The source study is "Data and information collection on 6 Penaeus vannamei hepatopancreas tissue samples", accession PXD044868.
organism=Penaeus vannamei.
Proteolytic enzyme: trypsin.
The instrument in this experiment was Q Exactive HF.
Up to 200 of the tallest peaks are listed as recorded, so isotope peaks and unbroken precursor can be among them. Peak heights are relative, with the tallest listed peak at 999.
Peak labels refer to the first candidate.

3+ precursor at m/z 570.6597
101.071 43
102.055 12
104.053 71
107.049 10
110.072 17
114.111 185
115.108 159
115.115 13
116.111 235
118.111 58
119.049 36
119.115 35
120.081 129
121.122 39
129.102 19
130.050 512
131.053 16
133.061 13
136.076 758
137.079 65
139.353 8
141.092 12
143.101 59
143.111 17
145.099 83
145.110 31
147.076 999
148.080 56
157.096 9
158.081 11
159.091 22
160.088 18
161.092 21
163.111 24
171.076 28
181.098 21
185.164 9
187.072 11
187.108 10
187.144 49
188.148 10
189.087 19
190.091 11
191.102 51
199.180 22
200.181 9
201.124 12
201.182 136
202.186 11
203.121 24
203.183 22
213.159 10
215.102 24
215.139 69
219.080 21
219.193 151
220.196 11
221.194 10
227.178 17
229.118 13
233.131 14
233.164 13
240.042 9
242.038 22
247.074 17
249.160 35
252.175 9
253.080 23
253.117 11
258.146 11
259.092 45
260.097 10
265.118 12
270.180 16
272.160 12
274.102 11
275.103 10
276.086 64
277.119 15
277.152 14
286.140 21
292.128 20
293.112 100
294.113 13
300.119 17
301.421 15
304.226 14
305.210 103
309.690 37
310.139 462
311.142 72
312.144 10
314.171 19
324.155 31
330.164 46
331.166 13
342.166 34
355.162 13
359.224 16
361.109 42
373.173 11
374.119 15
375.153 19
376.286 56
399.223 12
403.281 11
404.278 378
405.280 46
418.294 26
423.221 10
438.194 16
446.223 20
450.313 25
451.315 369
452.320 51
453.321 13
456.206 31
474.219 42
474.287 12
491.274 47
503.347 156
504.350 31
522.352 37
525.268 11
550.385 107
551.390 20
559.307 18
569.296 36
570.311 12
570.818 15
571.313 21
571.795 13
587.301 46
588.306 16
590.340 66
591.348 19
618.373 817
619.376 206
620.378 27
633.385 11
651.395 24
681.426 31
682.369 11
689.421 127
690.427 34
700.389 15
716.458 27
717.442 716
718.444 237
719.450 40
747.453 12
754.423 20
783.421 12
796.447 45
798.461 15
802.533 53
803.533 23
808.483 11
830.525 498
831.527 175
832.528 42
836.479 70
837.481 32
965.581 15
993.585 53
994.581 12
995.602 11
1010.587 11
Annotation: 451.315 y1+, 550.385 y2+, 681.426 y3+, 796.447 y4+, 1010.587 y6+, 189.087 b2+, 375.153 b4+, 474.219 b5+, 587.301 b6+, 700.389 b7+, 171.076 b2-H2O+, 300.119 b3-H2O+, 456.206 b5-H2O+, 682.369 b7-H2O+, 783.421 b8-H2O+, 161.092 a2+, 446.223 a5+, 559.307 a6+, 102.055 imm(E), 104.053 imm(M), 305.210 intact tag, 114.111 reporter, 115.108 reporter, 115.115 reporter, 116.111 reporter, 118.111 reporter, 119.115 reporter, 121.122 reporter, 452.320 y1+ iso1, 453.321 y1+ iso2, 551.390 y2+ iso1, 588.306 b6+ iso1
Peptide candidates:
- TSEGVIITLDMVK(+304.21)	90%
Mods: an iTRAQ 8-plex tag on K13
Elemental formula: C68[13C]7H132N17[15N]O24S
Calculated monoisotopic mass: 1708.9588 Da
Explained intensity: 17%
Source protein: Putative hemocytin (C7M84_019118, A0A3R7P7D5)
Protein positions: 1290-1302
Organism: Penaeus vannamei
Measured neutral mass: 1708.957 Da